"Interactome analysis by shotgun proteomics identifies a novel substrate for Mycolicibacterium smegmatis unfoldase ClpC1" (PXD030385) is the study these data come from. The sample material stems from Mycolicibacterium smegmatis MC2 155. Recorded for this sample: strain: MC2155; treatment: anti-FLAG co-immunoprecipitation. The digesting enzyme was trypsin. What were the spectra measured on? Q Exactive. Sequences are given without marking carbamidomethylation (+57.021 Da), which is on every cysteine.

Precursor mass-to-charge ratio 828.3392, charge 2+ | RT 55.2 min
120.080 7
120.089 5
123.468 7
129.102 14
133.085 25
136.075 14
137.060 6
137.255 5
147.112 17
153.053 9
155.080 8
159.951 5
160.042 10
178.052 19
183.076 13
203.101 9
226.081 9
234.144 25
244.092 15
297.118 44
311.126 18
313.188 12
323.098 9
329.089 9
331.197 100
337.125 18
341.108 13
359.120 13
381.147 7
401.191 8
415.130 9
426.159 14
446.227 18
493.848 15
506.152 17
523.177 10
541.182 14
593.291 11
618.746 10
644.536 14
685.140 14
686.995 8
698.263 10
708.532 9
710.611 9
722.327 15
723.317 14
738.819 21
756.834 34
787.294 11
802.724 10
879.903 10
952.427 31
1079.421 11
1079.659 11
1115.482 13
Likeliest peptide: (pyro)-QANEDYTEEFDPSK (0.99)
Modified residues: cyclisation to pyroglutamate on the N-terminus | Formula: C71H98N16O30 | Error: +0.2 ppm | Share of listed intensity explained: 53% | Backbone bonds with an ion: 11 of 13 | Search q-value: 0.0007 | Precursor neutral mass: 1654.664 Da
Fragment ions:
y3 331.20
b3 297.12
y8 952.43
y2 234.14
y4 446.23
y1 147.11
y6 722.33
internal-NE 244.09
immonium Y 136.08
y1-H2O 129.10
b4 426.16
b5 541.18
b2 183.08
y9 1115.48
internal-NED 359.12
internal-NED-H2O 341.11
y3-H2O 313.19
y5 593.29
b7-H2O 787.29
b5-H2O 523.18
internal-NE-H2O 226.08
a2 155.08
immonium F 120.08